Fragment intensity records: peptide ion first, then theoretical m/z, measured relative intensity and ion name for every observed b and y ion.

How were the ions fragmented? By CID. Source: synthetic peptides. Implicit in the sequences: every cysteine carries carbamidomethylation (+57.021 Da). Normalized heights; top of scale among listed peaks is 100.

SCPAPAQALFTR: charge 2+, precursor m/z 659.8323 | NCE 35
[248.070,12] (b2)
[276.167,1] (y2)
[345.123,2] (b3)
[368.211,1] (y6++)
[416.160,8] (b4)
[423.235,3] (y3)
[452.256,5] (y8++)
[513.213,2] (b5)
[536.301,100] (y10++)
[536.319,100] (y4)
[584.250,3] (b6)
[607.356,3] (y5)
[616.316,6] (y11++)
[712.308,1] (b7)
[735.415,1] (y6)
[783.345,2] (b8)
[806.452,1] (y7)
[896.429,2] (b9)
[903.505,28] (y8)
[974.542,2] (y9)
[1043.498,1] (b10)
[1071.595,50] (y10)
[1144.546,1] (b11)

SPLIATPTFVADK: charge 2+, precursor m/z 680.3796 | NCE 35
[262.140,1] (y2)
[298.176,22] (b3)
[333.177,3] (y3)
[389.211,1] (y7++)
[411.260,25] (b4)
[432.245,2] (y4)
[439.735,1] (y8++)
[475.253,1] (y9++)
[482.297,21] (b5)
[579.314,6] (y5)
[583.345,15] (b6)
[588.337,4] (y11++)
[636.864,2] (y12++)
[777.414,39] (y7)
[781.445,1] (b8)
[878.462,56] (y8)
[928.514,1] (b9)
[949.499,100] (y9)
[1027.582,4] (b10)
[1062.583,22] (y10)
[1098.619,1] (b11)
[1175.667,5] (y11)
[1213.646,1] (b12)
[1272.720,1] (y12)

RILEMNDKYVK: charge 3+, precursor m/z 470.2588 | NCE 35
[147.113,24] (y1)
[192.142,1] (b3++)
[205.126,1] (y3++)
[246.181,7] (y2)
[256.663,2] (b4++)
[269.173,6] (y4++)
[270.192,11] (b2)
[322.183,4] (b5++)
[379.205,12] (b6++)
[383.277,32] (b3)
[409.245,16] (y3)
[449.229,100] (y7++)
[512.319,75] (b4)
[537.340,11] (y4)
[570.292,9] (y9++)
[631.832,41] (b10++)
[643.360,17] (b5)
[652.366,13] (y5)
[757.403,8] (b6)
[766.409,14] (y6)
[872.429,6] (b7)
[897.450,2] (y7)
[1000.524,3] (b8)
[1026.492,1] (y8)
[1139.577,1] (y9)

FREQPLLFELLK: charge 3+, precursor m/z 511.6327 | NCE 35
[147.113,1] (y1)
[187.144,1] (y3++)
[217.113,1] (b3++)
[260.197,2] (y2)
[281.143,2] (b4++)
[304.177,3] (b2)
[325.200,6] (y5++)
[329.669,21] (b5++)
[381.742,20] (y6++)
[386.211,100] (b6++)
[433.219,36] (b3)
[438.284,3] (y7++)
[442.753,87] (b7++)
[486.810,10] (y8++)
[502.324,37] (y4)
[561.278,11] (b4)
[580.809,3] (b9++)
[615.361,1] (y10++)
[637.351,13] (b10++)
[649.392,51] (y5)
[658.331,1] (b5)
[693.893,13] (b11++)
[762.476,73] (y6)
[771.415,10] (b6)
[875.560,3] (y7)
[884.499,2] (b7)
[972.613,1] (y8)
[1273.694,1] (b10)